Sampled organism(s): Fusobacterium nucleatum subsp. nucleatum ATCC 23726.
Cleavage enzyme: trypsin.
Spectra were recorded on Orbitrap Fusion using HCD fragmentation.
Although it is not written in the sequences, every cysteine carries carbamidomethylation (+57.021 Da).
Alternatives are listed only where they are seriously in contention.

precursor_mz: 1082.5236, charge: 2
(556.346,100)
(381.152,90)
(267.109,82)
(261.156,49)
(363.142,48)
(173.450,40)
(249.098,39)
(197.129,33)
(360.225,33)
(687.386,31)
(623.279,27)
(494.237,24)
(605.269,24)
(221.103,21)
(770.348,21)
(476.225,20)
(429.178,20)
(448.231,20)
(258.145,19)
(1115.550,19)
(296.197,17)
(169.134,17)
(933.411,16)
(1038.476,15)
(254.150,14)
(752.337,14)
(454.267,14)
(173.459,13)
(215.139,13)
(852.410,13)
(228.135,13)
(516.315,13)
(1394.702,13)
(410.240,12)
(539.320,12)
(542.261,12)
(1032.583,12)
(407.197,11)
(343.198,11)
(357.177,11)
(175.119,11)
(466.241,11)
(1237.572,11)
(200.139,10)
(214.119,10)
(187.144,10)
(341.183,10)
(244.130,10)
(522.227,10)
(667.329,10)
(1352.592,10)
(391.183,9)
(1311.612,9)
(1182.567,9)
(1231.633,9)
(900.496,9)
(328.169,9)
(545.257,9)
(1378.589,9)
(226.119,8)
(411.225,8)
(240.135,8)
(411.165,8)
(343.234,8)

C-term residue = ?
Lysine [K].

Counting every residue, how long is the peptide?
The peptide has 18 residues.

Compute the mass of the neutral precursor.
A neutral mass of 2163.033 Da follows from (m/z − 1.00728) × 2.

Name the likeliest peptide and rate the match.
EHNIEFYTTENVMPVVNK
Probability: 99%

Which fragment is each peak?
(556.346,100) y5+
(381.152,90) b3+
(267.109,82) b2+
(261.156,49) y2+
(363.142,48) b3-H2O+
(173.450,40) unknown
(249.098,39) b2-H2O+
(197.129,33) int PV
(360.225,33) y3+
(687.386,31) y6+
(623.279,27) b5+
(494.237,24) b4+
(605.269,24) b5-H2O+
(221.103,21) unknown
(770.348,21) b6+
(476.225,20) b4-H2O+
(429.178,20) unknown
(448.231,20) unknown
(258.145,19) unknown
(1115.550,19) unknown
(296.197,17) int PVV
(169.134,17) int PV-CO
(933.411,16) b7+
(1038.476,15) unknown
(254.150,14) unknown
(752.337,14) b6-H2O+
(454.267,14) unknown
(173.459,13) unknown
(215.139,13) unknown
(852.410,13) unknown
(228.135,13) int NI
(516.315,13) unknown
(1394.702,13) y12+
(410.240,12) int PVVN
(539.320,12) y5-NH3+
(542.261,12) unknown
(1032.583,12) unknown
(407.197,11) unknown
(343.198,11) y3-NH3+
(357.177,11) int NIE
(175.119,11) unknown
(466.241,11) a4+
(1237.572,11) unknown
(200.139,10) int NI-CO
(214.119,10) int NV
(187.144,10) unknown
(341.183,10) unknown
(244.130,10) y2-NH3+
(522.227,10) unknown
(667.329,10) unknown
(1352.592,10) unknown
(391.183,9) unknown
(1311.612,9) unknown
(1182.567,9) unknown
(1231.633,9) y11+
(900.496,9) y8+
(328.169,9) int VMP
(545.257,9) unknown
(1378.589,9) b11+
(226.119,8) unknown
(411.225,8) unknown
(240.135,8) unknown
(411.165,8) unknown
(343.234,8) unknown